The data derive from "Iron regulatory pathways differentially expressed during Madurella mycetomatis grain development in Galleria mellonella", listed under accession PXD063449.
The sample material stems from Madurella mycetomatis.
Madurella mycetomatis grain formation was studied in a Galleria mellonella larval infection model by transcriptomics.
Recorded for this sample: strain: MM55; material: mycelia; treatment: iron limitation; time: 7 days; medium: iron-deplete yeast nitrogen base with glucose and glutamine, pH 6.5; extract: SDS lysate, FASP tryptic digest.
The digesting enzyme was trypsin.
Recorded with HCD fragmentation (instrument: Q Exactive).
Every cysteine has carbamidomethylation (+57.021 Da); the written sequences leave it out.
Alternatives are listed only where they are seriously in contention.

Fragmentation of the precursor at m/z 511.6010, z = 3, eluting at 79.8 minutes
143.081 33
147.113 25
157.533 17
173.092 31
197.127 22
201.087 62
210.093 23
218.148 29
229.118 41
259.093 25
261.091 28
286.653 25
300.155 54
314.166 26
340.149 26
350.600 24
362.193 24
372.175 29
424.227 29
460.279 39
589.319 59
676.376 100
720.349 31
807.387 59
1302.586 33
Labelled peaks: y1 147.113, y2 218.148, y4 460.279, y5 589.319, y6 720.349, y7 807.387, b2 201.087, b3 314.166, y5-NH3^2 286.653, a2 173.092, internal-LD 229.118, internal-EE 259.093, internal-ME 261.091, internal-LDA 300.155, internal-EEL 372.175
Putative peptide: AELDALLSMEELAK 99%
Modifications: none | Elemental formula: C66H113N15O24S | Mass error: +0.5 ppm | Explained intensity: 63% | Bonds covered: 8 of 13 | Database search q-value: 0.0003 | Protein: Small COPII coat GTPase SAR1 (MMYC01_207069, A0A175VZ06) | Residues: 110-123 | Precursor neutral mass: 1531.781 Da | Order taken from the database: A1-E2, D4-L7, E11-L12